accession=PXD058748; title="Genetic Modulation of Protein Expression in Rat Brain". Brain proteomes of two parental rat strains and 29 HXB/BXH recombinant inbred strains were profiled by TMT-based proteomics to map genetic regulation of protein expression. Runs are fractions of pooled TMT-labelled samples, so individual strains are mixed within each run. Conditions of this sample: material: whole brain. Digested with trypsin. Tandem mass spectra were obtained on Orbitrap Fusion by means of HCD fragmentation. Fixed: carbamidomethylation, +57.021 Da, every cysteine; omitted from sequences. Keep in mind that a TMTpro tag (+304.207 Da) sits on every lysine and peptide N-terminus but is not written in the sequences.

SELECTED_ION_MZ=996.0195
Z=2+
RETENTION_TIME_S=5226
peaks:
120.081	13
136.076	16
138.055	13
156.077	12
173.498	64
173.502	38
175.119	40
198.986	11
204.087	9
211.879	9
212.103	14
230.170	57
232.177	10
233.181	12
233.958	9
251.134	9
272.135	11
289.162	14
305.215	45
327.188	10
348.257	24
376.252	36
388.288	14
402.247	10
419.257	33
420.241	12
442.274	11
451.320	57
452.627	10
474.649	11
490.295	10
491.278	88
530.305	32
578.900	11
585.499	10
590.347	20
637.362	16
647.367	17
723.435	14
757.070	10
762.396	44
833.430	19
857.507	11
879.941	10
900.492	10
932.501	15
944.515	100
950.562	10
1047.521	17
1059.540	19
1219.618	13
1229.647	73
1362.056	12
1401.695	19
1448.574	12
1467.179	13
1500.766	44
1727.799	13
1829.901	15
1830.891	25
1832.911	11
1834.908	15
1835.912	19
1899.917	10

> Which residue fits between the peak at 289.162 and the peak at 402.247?
Observed 113.085, residue mass 113.084, matched to leucine or isoleucine (L/I).

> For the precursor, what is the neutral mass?
That works out to 1990.024 Da: (m/z − 1.00728) × 2.

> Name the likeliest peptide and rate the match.
ADVGDAVDTALEQLNR, probability 99%

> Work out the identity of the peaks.
y1 at 175.119, y2-NH3 at 272.135, y2 at 289.162, whole tag at 305.215, a1 at 348.257, b1 at 376.252, y3 at 402.247, b2 at 491.278, y4 at 530.305, b3 at 590.347, b4 at 647.367, b5 at 762.396, b6 at 833.430, b7 at 932.501, y8 at 944.515, b8 at 1047.521, y9 at 1059.540, b10 at 1219.618, y11 at 1229.647, y13 at 1401.695, y14 at 1500.766

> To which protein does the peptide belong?
Hexosyltransferase (Chpf2, D4ADR5), residues 401 to 416.

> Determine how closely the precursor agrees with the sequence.
theoretical_mz=996.0219; error=-2.4 ppm.

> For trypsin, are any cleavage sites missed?
None were missed.

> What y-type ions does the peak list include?
y1, y2, y3, y4, y8, y9, y11, y13 and y14.